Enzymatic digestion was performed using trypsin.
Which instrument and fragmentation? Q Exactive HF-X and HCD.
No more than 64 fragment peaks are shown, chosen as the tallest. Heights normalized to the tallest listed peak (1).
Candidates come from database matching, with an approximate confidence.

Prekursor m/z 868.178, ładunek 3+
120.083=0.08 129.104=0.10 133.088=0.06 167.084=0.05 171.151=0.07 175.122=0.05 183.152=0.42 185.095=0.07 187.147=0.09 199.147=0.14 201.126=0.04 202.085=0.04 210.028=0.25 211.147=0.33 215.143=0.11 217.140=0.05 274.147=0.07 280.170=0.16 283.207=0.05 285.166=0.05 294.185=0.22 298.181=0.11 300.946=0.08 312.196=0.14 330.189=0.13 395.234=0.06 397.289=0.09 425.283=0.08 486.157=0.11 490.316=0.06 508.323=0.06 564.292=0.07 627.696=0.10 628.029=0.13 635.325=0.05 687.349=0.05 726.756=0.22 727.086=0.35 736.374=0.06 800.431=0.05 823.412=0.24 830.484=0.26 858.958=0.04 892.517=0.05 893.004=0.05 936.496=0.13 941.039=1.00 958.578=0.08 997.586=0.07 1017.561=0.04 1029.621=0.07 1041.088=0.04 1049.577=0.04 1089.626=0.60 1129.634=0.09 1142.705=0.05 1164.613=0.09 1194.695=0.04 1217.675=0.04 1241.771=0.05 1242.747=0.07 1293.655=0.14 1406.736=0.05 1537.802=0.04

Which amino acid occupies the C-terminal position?
Arginine, written R.

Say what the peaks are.
m/z 175.12: y1
m/z 830.48: y8
m/z 958.58: y9
m/z 1029.62: y10
m/z 1142.71: y11
m/z 1241.77: y12
m/z 892.52: y16++
m/z 941.04: y17++
m/z 997.59: y18++
m/z 1041.09: y19++
m/z 1089.63: y20++
m/z 1194.70: y22++
m/z 215.14: b2
m/z 312.20: b3
m/z 425.28: b4
m/z 294.19: b3-H2O
m/z 187.15: a2
m/z 397.29: a4
m/z 280.17: internal-LPS-H2O
m/z 298.18: internal-LPS
m/z 395.23: internal-PLPS
m/z 508.32: internal-PLPSL

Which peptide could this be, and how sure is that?
ITPLPSLPPC(cam)WVVLAKPAISVSTR
Confidence: 0.99
Next best: none close
Likely also present: VVMIEDLISTAGSC(cam)LK [z=2] - b2 199.15, b3 330.19, y5 564.29, y6 635.33, b6 687.35, y7 736.37, b7 800.43, y8 823.41, y9 936.50, y10 1049.58, y11 1164.61, y12 1293.66, y13 1406.74